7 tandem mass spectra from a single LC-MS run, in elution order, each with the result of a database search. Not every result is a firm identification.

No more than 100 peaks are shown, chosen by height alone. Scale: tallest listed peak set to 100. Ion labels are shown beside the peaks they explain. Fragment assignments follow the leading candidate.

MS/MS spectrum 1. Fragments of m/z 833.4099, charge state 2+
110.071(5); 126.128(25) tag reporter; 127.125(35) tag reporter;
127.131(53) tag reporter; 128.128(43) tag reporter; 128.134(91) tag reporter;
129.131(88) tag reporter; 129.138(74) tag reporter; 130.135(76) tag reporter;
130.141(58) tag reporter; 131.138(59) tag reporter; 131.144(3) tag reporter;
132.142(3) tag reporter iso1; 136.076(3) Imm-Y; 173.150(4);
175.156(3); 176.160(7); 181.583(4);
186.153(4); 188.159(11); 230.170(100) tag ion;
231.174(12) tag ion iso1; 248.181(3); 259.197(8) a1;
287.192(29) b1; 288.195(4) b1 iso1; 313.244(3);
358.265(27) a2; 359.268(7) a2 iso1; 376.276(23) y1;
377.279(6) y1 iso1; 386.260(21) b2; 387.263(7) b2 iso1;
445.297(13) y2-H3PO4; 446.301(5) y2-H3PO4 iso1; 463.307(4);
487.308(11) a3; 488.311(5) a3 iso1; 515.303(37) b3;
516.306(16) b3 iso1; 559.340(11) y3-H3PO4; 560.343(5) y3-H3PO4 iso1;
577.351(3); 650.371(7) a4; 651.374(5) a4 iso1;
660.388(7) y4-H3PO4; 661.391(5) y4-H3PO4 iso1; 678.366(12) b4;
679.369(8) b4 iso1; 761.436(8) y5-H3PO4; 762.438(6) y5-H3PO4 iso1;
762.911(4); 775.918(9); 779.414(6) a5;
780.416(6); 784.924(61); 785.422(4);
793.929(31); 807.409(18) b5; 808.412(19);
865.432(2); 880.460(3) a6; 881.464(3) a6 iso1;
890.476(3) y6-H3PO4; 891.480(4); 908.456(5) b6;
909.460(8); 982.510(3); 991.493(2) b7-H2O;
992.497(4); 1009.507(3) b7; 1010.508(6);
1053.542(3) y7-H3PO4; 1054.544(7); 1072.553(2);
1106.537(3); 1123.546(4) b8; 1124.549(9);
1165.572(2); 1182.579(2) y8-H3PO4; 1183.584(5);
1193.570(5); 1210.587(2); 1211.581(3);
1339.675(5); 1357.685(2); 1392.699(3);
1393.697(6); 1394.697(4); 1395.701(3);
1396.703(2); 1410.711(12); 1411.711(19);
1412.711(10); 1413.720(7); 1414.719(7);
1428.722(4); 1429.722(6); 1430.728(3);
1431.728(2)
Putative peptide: [+229.1629]-GVEYETTNS[+79.9663]K[+229.1629] - probable
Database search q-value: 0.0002

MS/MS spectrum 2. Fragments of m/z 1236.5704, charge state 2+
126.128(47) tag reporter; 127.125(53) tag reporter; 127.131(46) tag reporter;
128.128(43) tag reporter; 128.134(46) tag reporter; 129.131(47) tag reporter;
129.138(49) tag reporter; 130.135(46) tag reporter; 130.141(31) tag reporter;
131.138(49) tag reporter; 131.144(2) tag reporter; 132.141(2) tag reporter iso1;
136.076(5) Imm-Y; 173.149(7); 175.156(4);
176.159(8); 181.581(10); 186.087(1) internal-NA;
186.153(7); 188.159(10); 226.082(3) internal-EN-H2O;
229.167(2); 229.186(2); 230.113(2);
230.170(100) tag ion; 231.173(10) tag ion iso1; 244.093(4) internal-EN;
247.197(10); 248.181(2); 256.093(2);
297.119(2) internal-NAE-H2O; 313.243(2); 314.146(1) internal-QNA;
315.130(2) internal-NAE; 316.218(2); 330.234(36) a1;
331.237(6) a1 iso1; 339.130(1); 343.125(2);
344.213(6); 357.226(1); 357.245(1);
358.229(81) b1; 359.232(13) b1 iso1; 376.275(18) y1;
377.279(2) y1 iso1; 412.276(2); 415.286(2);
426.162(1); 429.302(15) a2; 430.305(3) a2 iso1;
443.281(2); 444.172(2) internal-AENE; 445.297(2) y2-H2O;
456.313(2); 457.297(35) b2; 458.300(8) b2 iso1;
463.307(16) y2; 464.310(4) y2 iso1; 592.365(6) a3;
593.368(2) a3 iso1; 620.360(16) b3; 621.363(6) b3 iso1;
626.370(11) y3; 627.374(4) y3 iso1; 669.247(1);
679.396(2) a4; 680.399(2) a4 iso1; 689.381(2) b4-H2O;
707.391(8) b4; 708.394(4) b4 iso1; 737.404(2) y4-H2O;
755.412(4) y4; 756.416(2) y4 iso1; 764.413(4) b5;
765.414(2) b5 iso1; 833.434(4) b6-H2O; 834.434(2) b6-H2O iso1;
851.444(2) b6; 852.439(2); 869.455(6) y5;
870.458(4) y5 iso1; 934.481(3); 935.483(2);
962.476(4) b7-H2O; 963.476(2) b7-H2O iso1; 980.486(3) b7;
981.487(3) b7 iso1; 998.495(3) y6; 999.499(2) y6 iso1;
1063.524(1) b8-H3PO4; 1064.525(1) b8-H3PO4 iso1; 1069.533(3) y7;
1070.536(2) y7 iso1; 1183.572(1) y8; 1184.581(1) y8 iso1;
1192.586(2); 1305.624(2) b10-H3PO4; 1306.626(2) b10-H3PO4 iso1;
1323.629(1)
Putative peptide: [+229.1629]-QVYSGSET[+79.9663]QNAENEYSK[+229.1629] - possible; or [+229.1629]-QVYSGS[+79.9663]ETQNAENEYSK[+229.1629] - possible

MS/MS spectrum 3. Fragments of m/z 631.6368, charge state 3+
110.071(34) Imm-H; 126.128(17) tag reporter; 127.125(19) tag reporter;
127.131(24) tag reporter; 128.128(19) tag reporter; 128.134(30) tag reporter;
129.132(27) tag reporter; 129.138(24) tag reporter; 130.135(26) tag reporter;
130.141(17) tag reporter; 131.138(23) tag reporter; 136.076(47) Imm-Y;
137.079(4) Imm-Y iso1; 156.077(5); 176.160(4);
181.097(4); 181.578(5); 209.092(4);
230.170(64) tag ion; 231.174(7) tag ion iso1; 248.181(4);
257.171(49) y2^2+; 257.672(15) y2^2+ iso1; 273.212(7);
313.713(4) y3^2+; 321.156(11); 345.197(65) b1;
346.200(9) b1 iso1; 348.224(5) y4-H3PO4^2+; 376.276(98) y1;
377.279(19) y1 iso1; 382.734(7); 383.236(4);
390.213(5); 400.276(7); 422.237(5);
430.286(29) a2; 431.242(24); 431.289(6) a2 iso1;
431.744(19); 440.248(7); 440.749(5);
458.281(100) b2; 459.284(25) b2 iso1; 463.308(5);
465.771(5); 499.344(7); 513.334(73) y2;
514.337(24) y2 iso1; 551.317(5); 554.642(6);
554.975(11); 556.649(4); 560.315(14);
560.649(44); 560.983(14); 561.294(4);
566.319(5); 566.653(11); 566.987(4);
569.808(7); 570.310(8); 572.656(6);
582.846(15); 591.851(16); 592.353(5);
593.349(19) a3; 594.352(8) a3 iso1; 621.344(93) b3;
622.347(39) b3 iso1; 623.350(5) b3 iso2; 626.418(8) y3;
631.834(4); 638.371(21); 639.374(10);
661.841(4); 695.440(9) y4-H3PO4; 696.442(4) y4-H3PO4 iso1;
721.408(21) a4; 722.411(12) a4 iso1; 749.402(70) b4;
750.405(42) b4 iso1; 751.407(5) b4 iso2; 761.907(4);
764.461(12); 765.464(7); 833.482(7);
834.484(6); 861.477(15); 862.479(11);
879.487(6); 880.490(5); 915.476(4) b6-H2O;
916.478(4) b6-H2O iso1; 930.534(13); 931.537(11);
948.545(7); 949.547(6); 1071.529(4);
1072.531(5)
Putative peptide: [+229.1629]-DIYQPSS[+79.9663]S[+79.9663]LHK[+229.1629] - possible; or [+229.1629]-DIYQPS[+79.9663]SS[+79.9663]LHK[+229.1629] - possible

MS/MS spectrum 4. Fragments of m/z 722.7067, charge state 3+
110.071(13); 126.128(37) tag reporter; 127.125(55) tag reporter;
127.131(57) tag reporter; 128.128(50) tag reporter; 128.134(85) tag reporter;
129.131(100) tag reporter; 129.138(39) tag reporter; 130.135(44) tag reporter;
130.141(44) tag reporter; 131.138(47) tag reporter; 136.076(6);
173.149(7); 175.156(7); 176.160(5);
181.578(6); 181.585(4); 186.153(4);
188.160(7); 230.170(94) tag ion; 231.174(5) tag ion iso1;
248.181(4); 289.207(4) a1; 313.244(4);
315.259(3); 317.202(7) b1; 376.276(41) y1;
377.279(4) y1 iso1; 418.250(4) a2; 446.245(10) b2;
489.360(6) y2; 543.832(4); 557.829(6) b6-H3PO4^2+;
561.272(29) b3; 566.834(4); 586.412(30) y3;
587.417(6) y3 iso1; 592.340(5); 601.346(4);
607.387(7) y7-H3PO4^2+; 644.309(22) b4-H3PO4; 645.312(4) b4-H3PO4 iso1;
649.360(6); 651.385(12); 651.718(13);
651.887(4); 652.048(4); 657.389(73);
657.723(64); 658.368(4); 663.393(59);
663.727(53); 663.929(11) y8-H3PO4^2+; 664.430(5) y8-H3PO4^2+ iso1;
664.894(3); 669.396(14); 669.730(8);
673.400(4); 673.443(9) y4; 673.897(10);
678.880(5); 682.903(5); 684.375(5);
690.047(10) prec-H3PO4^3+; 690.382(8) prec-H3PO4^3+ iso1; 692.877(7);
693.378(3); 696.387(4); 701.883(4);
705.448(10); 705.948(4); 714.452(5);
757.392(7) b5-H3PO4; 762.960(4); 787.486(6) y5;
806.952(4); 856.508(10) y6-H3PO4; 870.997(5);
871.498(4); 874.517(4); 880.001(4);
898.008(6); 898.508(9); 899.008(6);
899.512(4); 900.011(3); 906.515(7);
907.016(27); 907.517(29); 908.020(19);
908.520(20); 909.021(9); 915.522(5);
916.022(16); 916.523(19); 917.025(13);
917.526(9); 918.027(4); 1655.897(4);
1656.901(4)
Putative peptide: [+229.1629]-SEDT[+79.9663]LK[+229.1629]S[+79.9663]NSPLK[+229.1629] - probable; or [+229.1629]-SEDT[+79.9663]LK[+229.1629]SNS[+79.9663]PLK[+229.1629] - unlikely

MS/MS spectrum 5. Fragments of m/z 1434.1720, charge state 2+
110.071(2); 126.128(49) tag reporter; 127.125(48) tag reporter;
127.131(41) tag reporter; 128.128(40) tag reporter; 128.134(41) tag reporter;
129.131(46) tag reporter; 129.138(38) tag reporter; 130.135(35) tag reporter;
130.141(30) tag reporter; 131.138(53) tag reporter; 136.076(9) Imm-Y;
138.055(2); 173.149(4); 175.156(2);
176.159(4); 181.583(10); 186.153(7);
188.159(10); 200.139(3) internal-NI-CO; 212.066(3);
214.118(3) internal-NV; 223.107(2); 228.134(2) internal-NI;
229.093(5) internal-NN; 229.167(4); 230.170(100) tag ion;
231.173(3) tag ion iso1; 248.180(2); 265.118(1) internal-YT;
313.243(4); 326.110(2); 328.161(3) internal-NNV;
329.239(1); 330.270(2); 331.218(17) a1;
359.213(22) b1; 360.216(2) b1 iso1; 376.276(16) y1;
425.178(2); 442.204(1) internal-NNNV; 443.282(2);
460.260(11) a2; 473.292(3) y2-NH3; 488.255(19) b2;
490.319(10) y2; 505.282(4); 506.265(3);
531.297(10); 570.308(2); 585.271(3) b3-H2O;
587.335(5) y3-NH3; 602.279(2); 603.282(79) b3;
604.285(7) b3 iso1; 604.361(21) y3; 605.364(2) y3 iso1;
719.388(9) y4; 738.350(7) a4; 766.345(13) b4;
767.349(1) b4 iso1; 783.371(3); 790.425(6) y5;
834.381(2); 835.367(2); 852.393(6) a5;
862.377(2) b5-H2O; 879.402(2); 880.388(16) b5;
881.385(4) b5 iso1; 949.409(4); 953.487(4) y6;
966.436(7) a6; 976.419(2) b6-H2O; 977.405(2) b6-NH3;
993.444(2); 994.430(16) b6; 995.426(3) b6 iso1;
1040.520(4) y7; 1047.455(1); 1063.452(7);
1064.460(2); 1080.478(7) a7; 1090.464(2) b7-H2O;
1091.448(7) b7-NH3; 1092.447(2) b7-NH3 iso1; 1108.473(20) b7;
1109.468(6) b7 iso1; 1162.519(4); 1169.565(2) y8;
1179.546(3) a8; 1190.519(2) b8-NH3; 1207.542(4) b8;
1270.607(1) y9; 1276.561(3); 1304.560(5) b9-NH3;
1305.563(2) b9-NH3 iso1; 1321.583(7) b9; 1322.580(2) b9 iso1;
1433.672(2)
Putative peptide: [+229.1629]-EEDYNNNVNIYTESYADNNK[+229.1629] - confident
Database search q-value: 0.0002

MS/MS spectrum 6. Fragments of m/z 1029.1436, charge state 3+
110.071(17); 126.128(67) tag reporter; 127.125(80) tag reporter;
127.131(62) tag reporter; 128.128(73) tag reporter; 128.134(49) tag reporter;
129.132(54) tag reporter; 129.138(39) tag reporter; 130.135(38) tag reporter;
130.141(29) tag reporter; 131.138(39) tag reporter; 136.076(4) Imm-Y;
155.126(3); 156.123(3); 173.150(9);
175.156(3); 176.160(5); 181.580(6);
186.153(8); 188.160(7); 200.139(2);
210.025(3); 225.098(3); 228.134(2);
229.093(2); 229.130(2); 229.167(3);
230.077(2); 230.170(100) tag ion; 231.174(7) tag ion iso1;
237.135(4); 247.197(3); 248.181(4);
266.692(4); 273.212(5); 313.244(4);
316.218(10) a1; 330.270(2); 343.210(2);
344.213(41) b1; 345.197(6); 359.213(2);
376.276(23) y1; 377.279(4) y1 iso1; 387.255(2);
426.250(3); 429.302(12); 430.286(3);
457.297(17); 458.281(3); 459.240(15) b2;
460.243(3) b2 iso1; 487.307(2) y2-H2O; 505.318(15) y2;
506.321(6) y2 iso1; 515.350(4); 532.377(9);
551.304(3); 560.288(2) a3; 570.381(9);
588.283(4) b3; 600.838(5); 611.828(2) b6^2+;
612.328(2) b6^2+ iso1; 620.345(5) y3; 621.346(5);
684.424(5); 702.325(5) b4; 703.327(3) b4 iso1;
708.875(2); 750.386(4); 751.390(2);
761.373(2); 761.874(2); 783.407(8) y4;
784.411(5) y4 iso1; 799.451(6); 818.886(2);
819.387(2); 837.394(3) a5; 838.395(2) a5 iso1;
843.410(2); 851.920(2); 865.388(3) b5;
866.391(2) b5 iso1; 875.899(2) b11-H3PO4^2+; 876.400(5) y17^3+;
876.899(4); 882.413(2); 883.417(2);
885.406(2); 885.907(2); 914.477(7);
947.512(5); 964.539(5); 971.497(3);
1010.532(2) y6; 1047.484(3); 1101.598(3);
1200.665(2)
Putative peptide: [+229.1629]-NDENYK[+229.1629]NS[+79.9663]DDDINNIYDEK[+229.1629] - confident
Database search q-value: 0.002

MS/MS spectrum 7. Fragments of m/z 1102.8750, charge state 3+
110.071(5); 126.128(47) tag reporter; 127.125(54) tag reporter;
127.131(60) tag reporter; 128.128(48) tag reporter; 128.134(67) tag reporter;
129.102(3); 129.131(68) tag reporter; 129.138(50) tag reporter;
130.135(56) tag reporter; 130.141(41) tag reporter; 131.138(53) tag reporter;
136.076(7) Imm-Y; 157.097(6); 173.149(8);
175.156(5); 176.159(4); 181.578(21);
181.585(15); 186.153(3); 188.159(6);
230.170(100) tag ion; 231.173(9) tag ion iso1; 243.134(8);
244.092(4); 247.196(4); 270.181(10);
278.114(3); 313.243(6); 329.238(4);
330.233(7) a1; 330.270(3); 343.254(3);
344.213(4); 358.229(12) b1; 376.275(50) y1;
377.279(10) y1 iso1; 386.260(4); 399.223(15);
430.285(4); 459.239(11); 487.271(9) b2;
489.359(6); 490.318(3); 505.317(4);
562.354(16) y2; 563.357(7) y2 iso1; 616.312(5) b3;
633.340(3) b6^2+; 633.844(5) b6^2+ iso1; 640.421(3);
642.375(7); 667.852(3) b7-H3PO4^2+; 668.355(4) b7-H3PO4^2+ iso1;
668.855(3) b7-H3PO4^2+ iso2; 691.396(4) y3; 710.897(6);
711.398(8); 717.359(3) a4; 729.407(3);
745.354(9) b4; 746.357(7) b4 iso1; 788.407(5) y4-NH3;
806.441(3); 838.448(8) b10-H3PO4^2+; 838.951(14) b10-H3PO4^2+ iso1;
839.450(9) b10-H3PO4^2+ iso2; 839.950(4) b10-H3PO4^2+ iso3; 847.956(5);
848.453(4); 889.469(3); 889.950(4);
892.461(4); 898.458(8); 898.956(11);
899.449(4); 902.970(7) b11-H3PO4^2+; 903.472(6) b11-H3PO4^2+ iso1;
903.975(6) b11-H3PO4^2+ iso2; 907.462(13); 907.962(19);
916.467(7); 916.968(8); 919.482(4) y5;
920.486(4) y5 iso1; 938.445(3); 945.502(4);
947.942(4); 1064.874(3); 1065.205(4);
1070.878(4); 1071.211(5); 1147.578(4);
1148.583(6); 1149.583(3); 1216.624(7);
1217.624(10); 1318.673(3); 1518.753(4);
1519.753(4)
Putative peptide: [+229.1629]-QEEEYK[+229.1629]S[+79.9663]LLDELENENNEWK[+229.1629] - confident
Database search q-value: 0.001

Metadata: Sample species: Plasmodium falciparum 3D7. Digestion of the proteins employed trypsin. The mass spectrometer used was Orbitrap Eclipse, with HCD as the fragmentation method.